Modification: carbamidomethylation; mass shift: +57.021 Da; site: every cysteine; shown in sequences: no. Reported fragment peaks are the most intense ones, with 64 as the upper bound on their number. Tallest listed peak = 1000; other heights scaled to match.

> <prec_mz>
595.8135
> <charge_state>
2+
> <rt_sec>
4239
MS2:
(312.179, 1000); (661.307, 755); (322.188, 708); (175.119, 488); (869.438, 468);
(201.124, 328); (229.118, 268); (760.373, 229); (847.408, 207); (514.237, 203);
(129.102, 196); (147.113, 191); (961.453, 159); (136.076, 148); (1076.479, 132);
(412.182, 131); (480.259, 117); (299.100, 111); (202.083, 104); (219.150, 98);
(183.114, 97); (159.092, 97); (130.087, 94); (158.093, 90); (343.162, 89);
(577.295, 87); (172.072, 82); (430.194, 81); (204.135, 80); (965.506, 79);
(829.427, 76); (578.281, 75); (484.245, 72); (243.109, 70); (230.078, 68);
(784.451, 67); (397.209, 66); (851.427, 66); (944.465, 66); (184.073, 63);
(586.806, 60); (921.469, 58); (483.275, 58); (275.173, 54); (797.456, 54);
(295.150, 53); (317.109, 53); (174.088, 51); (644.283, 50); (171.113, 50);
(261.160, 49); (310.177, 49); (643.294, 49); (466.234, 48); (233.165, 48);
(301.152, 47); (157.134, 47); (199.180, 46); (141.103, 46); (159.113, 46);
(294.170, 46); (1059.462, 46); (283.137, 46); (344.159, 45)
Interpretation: no confident match
Measured neutral mass: 1189.612 Da

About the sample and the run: The sample was taken from Bombyx mori. Conditions of this sample: material: whole animal; time: pupa, day 3 post-pupation; stage: pupa. Enzyme: trypsin. Fragmentation: HCD; instrument: Orbitrap Exploris 480.